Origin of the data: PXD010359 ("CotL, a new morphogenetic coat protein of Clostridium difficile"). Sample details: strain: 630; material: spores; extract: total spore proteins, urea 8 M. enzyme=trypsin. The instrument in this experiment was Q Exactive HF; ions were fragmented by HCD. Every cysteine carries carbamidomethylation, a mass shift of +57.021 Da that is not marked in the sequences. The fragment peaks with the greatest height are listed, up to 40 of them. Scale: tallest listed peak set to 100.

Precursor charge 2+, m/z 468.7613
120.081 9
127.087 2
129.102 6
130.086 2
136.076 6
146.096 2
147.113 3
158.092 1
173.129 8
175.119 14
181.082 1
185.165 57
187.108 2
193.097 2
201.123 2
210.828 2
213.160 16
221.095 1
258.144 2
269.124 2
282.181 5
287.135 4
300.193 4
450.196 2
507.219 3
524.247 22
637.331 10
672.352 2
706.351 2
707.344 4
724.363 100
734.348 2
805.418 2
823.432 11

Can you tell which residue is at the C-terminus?
Arginine, symbol R.

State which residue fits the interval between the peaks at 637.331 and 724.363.
Peak-to-peak difference 87.032; matches serine (S), residue mass 87.032.

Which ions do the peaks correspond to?
175.119 is y1 | 524.247 is y4 | 637.331 is y5 | 724.363 is y6 | 823.432 is y7 | 213.160 is b2 | 300.193 is b3 | 158.092 is y1-NH3 | 287.135 is y2-NH3 | 450.196 is y3-NH3 | 507.219 is y4-NH3 | 706.351 is y6-H2O | 805.418 is y7-H2O | 282.181 is b3-H2O | 185.165 is a2 | 173.129 is int(SL-CO) | 187.108 is int(VS) | 201.123 is int(SL) | 258.144 is int(SLG) | 136.076 is immonium Y

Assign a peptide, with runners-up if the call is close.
{"LVSLGYER": "99%"}

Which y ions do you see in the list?
y1, y4, y5, y6 and y7.

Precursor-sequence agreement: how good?
Since the calculated m/z is 468.7611, the error works out to +0.4 ppm.

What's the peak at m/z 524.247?
That's y4 at m/z 524.247, in other words the last 4 residues (GYER), charge 1+.